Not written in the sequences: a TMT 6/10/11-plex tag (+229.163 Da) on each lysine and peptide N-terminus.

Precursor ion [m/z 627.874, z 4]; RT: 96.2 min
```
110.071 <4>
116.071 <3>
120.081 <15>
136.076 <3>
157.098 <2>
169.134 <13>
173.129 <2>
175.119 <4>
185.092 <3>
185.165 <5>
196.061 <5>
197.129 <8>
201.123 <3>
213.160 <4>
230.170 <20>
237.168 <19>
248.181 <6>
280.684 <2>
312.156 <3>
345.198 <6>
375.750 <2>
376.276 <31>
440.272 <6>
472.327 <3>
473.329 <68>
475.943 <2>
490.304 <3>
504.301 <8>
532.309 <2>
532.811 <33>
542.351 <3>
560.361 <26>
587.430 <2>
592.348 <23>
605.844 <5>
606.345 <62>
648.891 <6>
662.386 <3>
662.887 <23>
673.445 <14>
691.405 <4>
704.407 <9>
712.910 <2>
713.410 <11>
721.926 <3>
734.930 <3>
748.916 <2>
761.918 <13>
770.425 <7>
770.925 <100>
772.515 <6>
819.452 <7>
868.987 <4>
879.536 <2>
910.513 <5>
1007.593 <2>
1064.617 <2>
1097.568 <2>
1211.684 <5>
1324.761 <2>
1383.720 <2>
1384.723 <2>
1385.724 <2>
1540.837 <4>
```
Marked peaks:
ion	m/z
y1 +K	376.276
y2 +P	473.329
y2++	237.168
y3 +S	560.361
y3++	280.684
y4 +L	673.445
y5 +V	772.515
b1 +K	587.430
b2++ +Y	375.750
b3 +E	879.536
b3++	440.272
b4 +Q	1007.593
b4++	504.301
b5 +G	1064.617
b5++	532.811
b6 +F	1211.684
b6++	606.345
b7 +I	1324.761
b7++	662.887
b8++ +T	713.410
b9 +D	1540.837
b9++	770.925
b10++ +P	819.452
b11++ +V	868.987
y3-H2O	542.351
b8-H2O++	704.407
b9-H2O++	761.918
internal SP-CO	157.098
internal PV-CO	169.134
internal LS-CO	173.129
internal SP	185.092
internal VL-CO	185.165
internal PV	197.129
internal LS	201.123
internal VL	213.160
internal DPV	312.156
imm. F	120.081
imm. Y	136.076
cleaved tag	230.170
Ranked matches: {"KYEQGFITDPVVLSPK": 0.99}
Molecular formula: C109[13C]12H193N22[15N]3O31
Intensity explained: 84%
Bond coverage: 15 of 15
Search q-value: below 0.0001
Precursor neutral mass: 2507.467 Da

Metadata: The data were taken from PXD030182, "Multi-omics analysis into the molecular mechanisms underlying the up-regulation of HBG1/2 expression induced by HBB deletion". The sample was prepared from Homo sapiens. Recorded for this sample: strain: HUDEP2; material: cells; mixed conditions: wild type and HBB knockout. Digestion enzyme: trypsin. The spectra come from LTQ Orbitrap, and fragmentation was by HCD.